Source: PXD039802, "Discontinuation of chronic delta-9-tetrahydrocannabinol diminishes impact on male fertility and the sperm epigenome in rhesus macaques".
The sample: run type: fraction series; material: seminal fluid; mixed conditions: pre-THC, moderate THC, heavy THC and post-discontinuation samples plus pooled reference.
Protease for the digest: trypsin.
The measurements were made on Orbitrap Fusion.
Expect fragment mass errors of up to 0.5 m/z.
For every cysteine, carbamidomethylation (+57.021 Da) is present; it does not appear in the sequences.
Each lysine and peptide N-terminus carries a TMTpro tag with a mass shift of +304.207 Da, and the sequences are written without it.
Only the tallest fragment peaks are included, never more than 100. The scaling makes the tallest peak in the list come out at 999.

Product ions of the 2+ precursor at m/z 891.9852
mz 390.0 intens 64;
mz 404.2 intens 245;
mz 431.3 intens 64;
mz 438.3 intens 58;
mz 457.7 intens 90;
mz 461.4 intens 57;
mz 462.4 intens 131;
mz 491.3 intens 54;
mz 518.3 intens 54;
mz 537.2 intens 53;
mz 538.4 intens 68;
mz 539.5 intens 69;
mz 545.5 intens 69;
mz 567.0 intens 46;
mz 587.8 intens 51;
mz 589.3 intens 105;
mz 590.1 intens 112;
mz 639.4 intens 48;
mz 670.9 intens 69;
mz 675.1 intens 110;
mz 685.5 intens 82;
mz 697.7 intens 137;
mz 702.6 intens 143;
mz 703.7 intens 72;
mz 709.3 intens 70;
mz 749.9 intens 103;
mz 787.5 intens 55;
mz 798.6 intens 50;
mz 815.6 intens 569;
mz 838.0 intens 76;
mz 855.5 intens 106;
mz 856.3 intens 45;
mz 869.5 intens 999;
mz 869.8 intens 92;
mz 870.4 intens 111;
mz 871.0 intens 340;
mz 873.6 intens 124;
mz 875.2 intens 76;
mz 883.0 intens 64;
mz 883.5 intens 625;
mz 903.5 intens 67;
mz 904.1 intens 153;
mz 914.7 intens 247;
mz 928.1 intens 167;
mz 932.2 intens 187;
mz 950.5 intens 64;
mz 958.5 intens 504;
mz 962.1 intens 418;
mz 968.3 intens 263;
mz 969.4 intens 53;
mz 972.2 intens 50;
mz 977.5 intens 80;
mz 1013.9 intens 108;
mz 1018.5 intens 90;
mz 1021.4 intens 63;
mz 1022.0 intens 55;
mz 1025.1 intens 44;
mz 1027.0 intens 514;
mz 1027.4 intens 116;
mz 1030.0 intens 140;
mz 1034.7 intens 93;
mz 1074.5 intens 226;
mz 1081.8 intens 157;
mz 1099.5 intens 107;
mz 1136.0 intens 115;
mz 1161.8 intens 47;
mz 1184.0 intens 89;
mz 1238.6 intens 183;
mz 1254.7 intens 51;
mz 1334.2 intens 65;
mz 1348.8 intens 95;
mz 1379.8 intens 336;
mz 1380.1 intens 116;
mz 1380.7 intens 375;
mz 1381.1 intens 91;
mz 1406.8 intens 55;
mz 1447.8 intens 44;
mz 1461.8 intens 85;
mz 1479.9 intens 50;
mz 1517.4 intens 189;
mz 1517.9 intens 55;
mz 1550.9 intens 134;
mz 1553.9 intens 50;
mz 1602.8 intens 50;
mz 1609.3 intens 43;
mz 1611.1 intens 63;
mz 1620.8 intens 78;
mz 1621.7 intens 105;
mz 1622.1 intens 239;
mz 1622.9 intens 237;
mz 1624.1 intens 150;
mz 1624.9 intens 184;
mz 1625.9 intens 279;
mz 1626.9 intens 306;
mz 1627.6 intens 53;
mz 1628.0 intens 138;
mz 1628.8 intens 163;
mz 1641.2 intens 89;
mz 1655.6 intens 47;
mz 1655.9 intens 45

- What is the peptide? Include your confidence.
  1. VGQLLVCNCIFR (99%)

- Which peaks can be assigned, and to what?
  404.2 b1 | 461.4 b2 | 589.3 b3 | 685.5 b4-NH3 | 702.6 b4 | 703.7 b4 13C | 709.3 y5 | 787.5 a5 | 798.6 b5-NH3 | 815.6 b5 | 869.5 y6 | 883.5 prec-H2O²⁺ | 914.7 b6 | 950.5 y7-H2O | 968.3 y7 | 969.4 y7 13C | 1074.5 b7 | 1081.8 y8 | 1348.8 b9 | 1379.8 y11 | 1461.8 b10

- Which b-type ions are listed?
  b1, b2, b3, b4, b5, b6, b7, b9 and b10.